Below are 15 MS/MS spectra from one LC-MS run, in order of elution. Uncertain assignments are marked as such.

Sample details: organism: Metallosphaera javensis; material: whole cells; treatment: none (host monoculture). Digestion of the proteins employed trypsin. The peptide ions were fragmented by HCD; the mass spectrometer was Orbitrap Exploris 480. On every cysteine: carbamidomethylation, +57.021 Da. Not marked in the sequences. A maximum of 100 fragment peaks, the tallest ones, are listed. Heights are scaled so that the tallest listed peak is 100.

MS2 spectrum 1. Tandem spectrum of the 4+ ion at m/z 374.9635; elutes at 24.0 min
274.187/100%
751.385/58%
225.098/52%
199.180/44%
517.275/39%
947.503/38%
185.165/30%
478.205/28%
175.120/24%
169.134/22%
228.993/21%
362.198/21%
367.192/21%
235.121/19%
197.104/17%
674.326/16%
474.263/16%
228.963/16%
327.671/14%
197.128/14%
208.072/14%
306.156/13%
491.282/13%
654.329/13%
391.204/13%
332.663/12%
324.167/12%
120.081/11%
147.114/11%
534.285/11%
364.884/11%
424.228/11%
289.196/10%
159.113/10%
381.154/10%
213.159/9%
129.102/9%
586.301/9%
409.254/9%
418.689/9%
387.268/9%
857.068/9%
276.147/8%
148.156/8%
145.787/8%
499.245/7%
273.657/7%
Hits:
#1 ILVSHPVPHGADVR (prob. 99%)
Marked peaks:
internal PV-CO: 169.134
y1: 175.120
internal LV-CO: 185.165
internal SH-CO: 197.104
internal PV: 197.128
a2: 199.180
internal LV: 213.159
internal SH: 225.098
internal HP: 235.121
y2: 274.187
internal VSH-H2O: 306.156
internal VSH: 324.167
y6²⁺: 327.671
y10³⁺: 362.198
y7-H2O²⁺: 367.192
internal HGAD: 381.154
y11³⁺: 391.204
y12³⁺: 424.228
y9²⁺: 474.263
internal PHGAD: 478.205
y5: 517.275
y11²⁺: 586.301
y6: 654.329
y7: 751.385
y9: 947.503

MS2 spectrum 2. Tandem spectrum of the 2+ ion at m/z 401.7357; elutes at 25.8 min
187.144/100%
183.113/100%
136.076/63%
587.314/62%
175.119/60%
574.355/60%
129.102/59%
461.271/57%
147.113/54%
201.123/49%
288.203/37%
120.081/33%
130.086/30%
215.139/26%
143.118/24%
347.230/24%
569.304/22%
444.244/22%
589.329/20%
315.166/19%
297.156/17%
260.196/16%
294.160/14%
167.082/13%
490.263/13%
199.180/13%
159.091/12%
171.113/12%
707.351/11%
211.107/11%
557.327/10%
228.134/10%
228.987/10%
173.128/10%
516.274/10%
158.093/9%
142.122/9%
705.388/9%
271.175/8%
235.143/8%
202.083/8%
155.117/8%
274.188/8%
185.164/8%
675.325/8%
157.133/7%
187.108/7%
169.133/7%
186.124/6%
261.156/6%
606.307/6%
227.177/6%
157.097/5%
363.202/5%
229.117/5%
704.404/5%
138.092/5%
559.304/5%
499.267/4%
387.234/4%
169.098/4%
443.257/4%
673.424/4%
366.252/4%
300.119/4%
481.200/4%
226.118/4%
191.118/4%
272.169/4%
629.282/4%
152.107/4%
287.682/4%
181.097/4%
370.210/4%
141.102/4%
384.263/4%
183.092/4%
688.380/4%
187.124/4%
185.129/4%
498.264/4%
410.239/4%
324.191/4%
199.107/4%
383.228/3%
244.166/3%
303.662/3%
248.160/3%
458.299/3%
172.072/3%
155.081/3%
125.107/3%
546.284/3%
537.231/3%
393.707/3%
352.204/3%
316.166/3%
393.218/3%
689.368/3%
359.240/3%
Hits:
#1 EVLNSIK (prob. 95%)
Marked peaks:
y1-H2O: 129.102
y1-NH3: 130.086
y1: 147.113
a2: 201.123
b2-H2O: 211.107
b2: 229.117
y2: 260.196
y5²⁺: 287.682
internal LNS-H2O: 297.156
internal LNS: 315.166
b3-H2O: 324.191
y3: 347.230
parent-NH3²⁺: 393.218
y4-H2O: 443.257
y4-NH3: 444.244
y4: 461.271
y5-NH3: 557.327
y5: 574.355
y6: 673.424

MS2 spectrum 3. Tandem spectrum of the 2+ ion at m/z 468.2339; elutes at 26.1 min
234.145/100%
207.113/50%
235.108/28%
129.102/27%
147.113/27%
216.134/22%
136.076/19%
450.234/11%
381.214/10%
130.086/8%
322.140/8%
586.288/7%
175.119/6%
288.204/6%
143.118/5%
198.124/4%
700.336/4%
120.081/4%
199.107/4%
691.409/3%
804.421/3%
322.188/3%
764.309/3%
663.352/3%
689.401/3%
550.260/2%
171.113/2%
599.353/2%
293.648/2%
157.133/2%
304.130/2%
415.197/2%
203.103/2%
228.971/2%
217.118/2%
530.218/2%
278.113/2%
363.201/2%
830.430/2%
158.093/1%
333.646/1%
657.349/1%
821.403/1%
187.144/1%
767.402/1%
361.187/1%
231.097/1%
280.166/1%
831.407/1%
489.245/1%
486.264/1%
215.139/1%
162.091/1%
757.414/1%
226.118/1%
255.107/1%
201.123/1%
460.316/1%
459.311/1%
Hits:
#1 NGTLM[Oxidation]DLR (prob. 85%)
#2 anything else (prob. 15%)
Marked peaks:
y1-NH3: 158.093
y1: 175.119
b3-H2O: 255.107
y2: 288.204
y4-CH4SO: 486.264
y4: 550.260
y5-CH4SO: 599.353
y5: 663.352

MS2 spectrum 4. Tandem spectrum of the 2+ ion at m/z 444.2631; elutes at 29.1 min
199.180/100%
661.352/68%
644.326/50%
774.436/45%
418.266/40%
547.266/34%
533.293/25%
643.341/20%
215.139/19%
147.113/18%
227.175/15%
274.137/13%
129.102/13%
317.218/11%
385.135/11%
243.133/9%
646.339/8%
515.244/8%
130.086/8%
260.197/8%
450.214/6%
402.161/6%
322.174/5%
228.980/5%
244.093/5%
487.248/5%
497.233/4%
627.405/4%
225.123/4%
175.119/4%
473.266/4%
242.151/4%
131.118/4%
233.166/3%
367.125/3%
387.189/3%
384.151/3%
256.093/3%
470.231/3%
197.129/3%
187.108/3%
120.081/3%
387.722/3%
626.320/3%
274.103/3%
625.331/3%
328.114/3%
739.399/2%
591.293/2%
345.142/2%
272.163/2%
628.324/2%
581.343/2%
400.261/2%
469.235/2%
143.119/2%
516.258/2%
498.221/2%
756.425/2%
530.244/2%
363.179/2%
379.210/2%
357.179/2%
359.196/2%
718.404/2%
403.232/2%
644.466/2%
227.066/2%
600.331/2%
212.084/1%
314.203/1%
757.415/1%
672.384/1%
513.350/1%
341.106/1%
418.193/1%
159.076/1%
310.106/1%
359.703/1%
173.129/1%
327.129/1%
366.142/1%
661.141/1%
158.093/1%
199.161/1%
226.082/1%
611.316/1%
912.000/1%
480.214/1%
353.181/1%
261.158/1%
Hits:
#1 LLQDTGLK (prob. 99%)
Marked peaks:
y1-H2O: 129.102
y1-NH3: 130.086
y1: 147.113
internal TG: 159.076
a2: 199.180
b2: 227.175
internal LQ: 242.151
internal QD: 244.093
internal DTG-H2O: 256.093
y2: 260.197
internal DTG: 274.103
y3: 317.218
y6-H2O²⁺: 322.174
internal QDT-H2O: 327.129
internal QDT: 345.142
internal LQD: 357.179
y7-NH3²⁺: 379.210
internal DTGL: 387.189
y7²⁺: 387.722
internal QDTG: 402.161
y4: 418.266
y5: 533.293
a6: 600.331
b6: 628.324
y6-H2O: 643.341
y6-NH3: 644.326
y6: 661.352
y7-H2O: 756.425
y7-NH3: 757.415
y7: 774.436

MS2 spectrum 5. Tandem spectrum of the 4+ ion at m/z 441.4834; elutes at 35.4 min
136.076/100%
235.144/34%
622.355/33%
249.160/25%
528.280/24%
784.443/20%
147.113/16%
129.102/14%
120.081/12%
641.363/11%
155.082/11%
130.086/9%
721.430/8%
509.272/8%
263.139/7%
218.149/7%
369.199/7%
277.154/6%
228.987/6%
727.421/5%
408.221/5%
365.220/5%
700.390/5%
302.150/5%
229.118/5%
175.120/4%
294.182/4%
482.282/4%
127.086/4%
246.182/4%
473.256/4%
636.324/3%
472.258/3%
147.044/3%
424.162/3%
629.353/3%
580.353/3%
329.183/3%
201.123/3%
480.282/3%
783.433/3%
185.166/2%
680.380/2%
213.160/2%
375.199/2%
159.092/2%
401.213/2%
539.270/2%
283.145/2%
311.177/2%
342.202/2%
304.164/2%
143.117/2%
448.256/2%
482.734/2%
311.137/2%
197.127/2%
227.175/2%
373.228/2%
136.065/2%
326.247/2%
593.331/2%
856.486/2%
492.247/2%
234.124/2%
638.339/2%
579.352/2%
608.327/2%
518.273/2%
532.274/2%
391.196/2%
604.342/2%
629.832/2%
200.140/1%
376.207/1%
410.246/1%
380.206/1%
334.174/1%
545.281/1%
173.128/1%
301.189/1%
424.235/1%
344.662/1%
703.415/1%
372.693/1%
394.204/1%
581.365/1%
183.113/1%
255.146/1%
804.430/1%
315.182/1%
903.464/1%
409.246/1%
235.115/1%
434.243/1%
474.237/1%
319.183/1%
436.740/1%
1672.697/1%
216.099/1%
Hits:
#1 YLDLHAGHGVAFLGHR (prob. 98%)
Marked peaks:
imm(F): 120.081
imm(Y): 136.076
y1: 175.120
a2: 249.160
b2: 277.154
y5²⁺: 315.182
internal LDL: 342.202
y3: 369.199
y4: 482.282
b9²⁺: 482.734
b10²⁺: 532.274
y5: 629.353
y12²⁺: 629.832
y6: 700.390
y8: 856.486

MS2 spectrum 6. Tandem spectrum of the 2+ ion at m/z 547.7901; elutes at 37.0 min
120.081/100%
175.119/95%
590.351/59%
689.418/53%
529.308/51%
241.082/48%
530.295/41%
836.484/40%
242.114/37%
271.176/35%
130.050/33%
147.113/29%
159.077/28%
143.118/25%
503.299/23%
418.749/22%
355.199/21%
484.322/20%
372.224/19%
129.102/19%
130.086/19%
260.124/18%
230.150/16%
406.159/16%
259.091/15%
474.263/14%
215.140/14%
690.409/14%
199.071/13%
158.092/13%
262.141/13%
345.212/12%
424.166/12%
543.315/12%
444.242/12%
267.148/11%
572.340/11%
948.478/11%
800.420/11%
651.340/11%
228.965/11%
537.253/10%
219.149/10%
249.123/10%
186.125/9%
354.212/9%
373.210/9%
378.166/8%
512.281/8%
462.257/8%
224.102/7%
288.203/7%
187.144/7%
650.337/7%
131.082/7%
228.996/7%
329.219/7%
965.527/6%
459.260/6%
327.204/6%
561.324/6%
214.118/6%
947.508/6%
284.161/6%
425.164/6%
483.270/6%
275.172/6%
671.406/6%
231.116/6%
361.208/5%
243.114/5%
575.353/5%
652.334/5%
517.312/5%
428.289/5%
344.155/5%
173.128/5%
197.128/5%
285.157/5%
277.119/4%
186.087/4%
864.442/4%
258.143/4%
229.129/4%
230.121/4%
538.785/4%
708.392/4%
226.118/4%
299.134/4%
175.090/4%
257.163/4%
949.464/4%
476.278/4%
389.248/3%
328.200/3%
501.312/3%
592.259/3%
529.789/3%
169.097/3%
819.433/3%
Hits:
#1 EFEKITEAK (prob. 35%)
#2 anything else (prob. 65%)
Marked peaks:
imm(F): 120.081
y1-H2O: 129.102
y1-NH3: 130.086
y1: 147.113
a2: 249.123
b2: 277.119
y6²⁺: 345.212
a3: 378.166
b3: 406.159
y8-H2O²⁺: 474.263
y8²⁺: 483.270
parent-H2O²⁺: 538.785
y5-H2O: 543.315
y5: 561.324
y6-H2O: 671.406
y6: 689.418
y8-H2O: 947.508
b8: 948.478
y8: 965.527

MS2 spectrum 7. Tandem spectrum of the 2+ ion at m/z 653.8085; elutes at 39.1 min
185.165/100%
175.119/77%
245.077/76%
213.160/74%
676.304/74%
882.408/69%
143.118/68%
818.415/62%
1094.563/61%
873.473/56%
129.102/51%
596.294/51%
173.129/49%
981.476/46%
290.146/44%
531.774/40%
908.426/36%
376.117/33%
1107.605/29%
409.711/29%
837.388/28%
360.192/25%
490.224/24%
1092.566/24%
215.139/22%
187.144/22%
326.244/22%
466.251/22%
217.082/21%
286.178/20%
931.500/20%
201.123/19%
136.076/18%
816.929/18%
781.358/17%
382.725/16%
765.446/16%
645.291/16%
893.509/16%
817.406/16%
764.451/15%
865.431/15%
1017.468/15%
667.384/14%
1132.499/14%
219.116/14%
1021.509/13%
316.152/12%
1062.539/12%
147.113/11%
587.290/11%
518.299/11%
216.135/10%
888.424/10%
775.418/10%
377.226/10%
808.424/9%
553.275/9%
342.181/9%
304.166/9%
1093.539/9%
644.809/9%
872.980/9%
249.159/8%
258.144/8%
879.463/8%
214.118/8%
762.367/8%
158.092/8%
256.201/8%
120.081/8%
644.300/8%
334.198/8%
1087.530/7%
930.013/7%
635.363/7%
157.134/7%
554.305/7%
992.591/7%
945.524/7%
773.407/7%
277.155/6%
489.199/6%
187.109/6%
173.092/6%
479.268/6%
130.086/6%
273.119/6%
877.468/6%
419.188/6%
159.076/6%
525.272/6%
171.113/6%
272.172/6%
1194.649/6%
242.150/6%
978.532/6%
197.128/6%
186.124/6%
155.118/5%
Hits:
#1 DEMIKWAEER (prob. 85%)
#2 anything else (prob. 15%)
Marked peaks:
y1-NH3: 158.092
y1: 175.119
a2: 217.082
b2: 245.077
b3: 376.117
y6²⁺: 409.711
y7²⁺: 466.251
b4: 489.199
y8²⁺: 531.774
y9-H2O²⁺: 587.290
y9²⁺: 596.294
parent-H2O²⁺: 644.809
parent-NH3²⁺: 645.291
y6: 818.415
y7: 931.500
y8: 1062.539
b9: 1132.499

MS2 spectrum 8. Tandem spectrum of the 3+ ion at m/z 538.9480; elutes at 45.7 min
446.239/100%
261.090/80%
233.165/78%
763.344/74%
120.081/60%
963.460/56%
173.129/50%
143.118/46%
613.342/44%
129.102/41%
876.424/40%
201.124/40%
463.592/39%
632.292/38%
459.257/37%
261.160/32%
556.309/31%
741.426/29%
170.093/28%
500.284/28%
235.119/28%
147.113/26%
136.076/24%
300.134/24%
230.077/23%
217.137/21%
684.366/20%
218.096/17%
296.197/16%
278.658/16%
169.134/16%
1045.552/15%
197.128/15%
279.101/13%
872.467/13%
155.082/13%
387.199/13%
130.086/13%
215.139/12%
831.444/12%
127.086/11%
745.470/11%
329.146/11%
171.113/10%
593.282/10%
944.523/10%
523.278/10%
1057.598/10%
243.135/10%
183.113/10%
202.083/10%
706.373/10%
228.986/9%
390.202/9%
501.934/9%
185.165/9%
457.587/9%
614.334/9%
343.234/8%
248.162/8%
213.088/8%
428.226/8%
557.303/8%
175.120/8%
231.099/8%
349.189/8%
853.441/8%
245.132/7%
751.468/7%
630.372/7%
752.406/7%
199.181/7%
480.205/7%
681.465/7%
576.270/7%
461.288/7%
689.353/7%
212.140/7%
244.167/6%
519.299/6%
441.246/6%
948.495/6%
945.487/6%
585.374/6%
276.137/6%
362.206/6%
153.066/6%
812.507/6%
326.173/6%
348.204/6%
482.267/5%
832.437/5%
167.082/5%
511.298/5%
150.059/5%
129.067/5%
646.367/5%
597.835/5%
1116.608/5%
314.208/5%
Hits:
#1 AVDNVAPGSYILHMK (prob. 65%)
#2 anything else (prob. 35%)
Marked peaks:
y1-H2O: 129.102
y1-NH3: 130.086
imm(Y): 136.076
a2: 143.118
y1: 147.113
b2: 171.113
y7²⁺: 446.239
y9²⁺: 523.278
y8: 948.495
y9: 1045.552
y10: 1116.608
Likely also present: RTEILQMLLM[Oxidation]KPK [z=3] - y2 244.167, b3 387.199, b4 500.284, y4 519.299, b6 741.426, y6 745.470, b7 872.467

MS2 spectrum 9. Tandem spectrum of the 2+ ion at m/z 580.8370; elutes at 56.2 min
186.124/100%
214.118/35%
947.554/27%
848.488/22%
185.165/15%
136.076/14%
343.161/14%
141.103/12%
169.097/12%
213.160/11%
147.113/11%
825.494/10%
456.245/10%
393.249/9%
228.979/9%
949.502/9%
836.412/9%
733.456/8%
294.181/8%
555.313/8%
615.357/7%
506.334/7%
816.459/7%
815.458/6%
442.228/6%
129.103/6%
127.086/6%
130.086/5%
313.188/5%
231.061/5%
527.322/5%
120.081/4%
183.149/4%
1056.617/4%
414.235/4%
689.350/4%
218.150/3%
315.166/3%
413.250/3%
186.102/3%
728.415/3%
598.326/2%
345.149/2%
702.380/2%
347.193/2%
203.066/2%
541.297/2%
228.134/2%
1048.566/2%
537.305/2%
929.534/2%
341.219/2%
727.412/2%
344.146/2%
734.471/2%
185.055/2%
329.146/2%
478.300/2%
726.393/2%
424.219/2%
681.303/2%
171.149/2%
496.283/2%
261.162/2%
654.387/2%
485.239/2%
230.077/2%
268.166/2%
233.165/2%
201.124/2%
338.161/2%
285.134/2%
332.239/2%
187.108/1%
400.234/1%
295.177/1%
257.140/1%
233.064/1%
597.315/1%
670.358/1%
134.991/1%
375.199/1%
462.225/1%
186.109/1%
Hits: no peptide assigned

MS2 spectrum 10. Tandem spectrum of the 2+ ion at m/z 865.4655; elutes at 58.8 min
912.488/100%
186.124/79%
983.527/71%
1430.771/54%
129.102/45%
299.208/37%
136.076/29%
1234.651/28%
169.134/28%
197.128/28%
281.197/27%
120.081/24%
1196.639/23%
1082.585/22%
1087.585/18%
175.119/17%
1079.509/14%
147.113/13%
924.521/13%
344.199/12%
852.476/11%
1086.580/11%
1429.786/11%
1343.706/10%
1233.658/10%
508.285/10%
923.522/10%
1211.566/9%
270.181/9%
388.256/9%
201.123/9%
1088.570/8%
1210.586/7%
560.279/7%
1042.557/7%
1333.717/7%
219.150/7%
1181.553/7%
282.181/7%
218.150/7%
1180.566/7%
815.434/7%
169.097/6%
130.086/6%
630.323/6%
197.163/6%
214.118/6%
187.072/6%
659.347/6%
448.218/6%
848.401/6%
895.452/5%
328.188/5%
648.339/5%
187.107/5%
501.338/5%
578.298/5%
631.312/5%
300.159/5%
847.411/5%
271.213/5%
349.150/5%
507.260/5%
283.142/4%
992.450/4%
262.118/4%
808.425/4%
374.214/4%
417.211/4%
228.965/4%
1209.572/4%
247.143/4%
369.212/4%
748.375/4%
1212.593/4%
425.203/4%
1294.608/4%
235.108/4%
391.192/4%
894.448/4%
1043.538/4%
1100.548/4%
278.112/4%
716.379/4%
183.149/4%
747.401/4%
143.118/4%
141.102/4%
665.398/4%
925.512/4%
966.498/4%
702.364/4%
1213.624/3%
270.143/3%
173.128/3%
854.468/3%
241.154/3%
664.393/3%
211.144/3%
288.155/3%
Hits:
#1 VSLSFNLAPGVVGDQAR (prob. 80%)
#2 anything else (prob. 20%)
Marked peaks:
imm(F): 120.081
b2-H2O: 169.097
y1: 175.119
b2: 187.107
internal SLS-H2O: 270.143
b3-H2O: 282.181
internal SLS: 288.155
internal SFN: 349.150
b4-H2O: 369.212
y3: 374.214
b6-H2O: 630.323
b6-NH3: 631.312
b6: 648.339
b8-NH3: 815.434
b9-NH3: 912.488
y11: 1082.585
y12: 1196.639
y13: 1343.706

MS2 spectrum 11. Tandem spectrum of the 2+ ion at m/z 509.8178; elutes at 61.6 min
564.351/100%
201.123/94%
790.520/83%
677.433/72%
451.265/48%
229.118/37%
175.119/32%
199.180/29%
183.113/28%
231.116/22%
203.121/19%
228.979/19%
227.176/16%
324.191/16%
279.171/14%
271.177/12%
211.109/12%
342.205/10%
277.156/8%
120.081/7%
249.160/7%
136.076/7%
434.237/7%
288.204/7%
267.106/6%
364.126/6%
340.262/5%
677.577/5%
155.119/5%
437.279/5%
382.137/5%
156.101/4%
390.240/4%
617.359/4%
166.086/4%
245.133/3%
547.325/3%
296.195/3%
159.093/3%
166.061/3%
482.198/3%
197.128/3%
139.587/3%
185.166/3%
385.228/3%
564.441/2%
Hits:
#1 EVLLIYLR (prob. 85%)
#2 EVLLLYLR (prob. 15%)
Marked peaks, taking the likeliest candidate:
imm(Y): 136.076
y1: 175.119
internal LL-CO: 199.180
a2: 201.123
b2-H2O: 211.109
internal LL: 227.176
b2: 229.118
internal IY-CO: 249.160
y2-NH3: 271.177
internal IY: 277.156
y2: 288.204
b3-H2O: 324.191
internal LLI: 340.262
b3: 342.205
internal LIY: 390.240
y3-NH3: 434.237
b4-H2O: 437.279
y3: 451.265
y4-NH3: 547.325
y4: 564.351
y5: 677.433
y6: 790.520

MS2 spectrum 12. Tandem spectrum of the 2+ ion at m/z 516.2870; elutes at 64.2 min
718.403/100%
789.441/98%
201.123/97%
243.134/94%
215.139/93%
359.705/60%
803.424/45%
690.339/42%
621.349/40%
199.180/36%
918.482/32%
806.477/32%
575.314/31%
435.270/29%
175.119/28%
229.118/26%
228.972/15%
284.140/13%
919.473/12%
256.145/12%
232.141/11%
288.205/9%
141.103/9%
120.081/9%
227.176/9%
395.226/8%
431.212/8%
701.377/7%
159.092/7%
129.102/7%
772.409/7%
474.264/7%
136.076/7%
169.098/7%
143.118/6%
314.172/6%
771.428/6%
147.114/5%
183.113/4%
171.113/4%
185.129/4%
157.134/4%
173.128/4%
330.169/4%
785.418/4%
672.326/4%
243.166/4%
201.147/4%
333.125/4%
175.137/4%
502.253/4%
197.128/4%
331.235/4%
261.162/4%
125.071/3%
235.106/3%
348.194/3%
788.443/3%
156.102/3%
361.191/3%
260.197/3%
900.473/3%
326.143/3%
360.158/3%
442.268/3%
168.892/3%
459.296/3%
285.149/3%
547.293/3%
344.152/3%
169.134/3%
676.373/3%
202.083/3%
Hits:
#1 LEAPWFLR (prob. 99%)
Marked peaks:
imm(F): 120.081
internal AP-CO: 141.103
imm(W): 159.092
internal AP: 169.098
y1: 175.119
a2: 215.139
b2: 243.134
internal PW-CO: 256.145
internal FL: 261.162
internal PW: 284.140
y2: 288.205
b3: 314.172
y5²⁺: 359.705
y6²⁺: 395.226
y3: 435.270
y4: 621.349
y5-NH3: 701.377
y5: 718.403
y6-NH3: 772.409
y6: 789.441
y7-H2O: 900.473
y7: 918.482

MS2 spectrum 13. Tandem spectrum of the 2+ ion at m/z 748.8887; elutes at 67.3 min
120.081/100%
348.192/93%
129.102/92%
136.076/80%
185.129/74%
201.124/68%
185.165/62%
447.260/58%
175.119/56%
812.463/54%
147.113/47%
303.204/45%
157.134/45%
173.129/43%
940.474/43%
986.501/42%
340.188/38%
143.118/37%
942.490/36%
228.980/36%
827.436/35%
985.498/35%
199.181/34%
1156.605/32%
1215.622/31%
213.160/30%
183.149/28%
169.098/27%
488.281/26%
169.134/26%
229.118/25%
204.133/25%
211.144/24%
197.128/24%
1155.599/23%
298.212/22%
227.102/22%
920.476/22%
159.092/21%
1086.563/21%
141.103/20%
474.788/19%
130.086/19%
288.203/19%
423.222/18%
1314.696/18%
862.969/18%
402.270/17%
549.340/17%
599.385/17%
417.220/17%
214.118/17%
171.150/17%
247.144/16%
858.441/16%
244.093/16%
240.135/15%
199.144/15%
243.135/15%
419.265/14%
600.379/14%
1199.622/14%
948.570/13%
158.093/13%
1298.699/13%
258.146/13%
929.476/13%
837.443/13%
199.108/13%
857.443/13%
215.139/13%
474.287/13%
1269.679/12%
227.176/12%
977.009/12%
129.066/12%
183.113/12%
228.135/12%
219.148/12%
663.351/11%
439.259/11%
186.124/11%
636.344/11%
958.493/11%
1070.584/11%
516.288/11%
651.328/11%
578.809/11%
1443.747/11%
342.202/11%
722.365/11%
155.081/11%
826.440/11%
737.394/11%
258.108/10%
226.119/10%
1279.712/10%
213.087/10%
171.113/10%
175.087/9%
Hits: not identified

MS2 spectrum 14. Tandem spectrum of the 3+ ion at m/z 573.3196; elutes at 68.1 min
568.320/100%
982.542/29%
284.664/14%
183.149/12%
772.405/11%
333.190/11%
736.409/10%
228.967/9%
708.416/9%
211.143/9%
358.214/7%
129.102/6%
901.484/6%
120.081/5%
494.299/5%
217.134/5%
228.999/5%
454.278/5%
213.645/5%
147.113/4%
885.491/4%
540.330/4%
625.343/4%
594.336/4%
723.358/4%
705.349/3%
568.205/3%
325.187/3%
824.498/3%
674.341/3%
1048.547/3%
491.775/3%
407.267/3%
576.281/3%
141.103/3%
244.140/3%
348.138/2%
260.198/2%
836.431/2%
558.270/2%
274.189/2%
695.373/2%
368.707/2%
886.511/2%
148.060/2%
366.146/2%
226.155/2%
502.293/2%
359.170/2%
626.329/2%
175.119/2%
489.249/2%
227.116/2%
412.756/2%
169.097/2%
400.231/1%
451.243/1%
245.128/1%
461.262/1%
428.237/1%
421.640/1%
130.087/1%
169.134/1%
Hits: no reliable match

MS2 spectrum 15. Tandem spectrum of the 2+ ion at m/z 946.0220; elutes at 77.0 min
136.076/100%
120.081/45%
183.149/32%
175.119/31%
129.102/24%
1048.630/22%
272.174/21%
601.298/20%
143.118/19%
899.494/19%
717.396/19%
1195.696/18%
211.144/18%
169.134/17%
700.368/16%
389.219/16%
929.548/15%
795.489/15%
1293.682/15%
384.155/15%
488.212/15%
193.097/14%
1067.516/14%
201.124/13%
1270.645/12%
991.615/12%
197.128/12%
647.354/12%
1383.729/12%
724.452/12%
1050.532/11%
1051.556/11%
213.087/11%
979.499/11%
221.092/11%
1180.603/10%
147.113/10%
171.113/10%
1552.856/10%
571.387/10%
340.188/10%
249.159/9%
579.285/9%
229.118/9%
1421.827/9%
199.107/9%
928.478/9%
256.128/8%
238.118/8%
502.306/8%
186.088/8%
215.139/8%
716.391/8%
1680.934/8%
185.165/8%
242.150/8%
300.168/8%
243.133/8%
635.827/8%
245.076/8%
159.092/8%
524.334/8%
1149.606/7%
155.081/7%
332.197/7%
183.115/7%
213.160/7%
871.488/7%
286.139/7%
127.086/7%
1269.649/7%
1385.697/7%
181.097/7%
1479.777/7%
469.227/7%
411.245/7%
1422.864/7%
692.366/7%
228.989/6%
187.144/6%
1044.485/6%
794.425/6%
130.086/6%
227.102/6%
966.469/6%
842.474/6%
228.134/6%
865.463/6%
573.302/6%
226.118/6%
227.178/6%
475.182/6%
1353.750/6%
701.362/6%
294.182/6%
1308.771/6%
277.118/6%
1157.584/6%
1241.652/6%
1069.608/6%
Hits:
#1 GLIQSVLITGDFFVEPR (prob. 98%)
Marked peaks:
imm(F): 120.081
a2: 143.118
b2: 171.113
y1: 175.119
y2: 272.174
y5: 647.354
y6: 794.425
y8: 966.469
y9: 1067.516
y10: 1180.603
y11: 1293.682
y13: 1479.777